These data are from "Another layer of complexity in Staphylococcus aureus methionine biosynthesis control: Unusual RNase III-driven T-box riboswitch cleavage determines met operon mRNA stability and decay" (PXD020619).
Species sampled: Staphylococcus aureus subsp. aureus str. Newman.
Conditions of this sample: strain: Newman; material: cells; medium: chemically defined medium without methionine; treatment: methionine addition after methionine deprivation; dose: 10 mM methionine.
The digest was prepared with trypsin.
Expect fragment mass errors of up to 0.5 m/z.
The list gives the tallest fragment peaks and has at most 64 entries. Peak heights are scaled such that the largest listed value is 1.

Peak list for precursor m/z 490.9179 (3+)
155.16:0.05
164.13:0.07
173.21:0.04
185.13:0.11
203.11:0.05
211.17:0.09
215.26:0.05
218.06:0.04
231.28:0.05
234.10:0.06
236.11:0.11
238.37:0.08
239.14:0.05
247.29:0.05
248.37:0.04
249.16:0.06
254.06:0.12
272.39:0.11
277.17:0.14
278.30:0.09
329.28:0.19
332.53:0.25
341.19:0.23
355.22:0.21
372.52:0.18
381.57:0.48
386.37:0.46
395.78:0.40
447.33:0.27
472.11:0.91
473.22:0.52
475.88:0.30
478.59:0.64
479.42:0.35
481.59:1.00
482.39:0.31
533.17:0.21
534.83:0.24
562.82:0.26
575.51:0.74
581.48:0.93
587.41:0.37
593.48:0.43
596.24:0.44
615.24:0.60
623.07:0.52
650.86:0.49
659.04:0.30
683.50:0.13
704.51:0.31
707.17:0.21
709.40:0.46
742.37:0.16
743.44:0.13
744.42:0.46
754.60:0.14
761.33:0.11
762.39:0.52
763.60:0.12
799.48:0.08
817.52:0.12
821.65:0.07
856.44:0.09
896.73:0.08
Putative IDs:
#1 LHDETLFTEMVK(+8.01) (0.99)
Mods: a heavy SILAC label on K12
Precursor mass error: +0.2 ppm
Protein's organism: Staphylococcus aureus
Peak annotations: 615.24 (y5) | 762.39 (y6) | 381.57 (y6^2) | 709.40 (b6) | 596.24 (b5) | 659.04 (b11^2) | 534.83 (b9-H2O^2) | 355.22 (b6^2) | 254.06 (y2) | 236.11 (y2-H2O) | 856.44 (b7) | 155.16 (y1)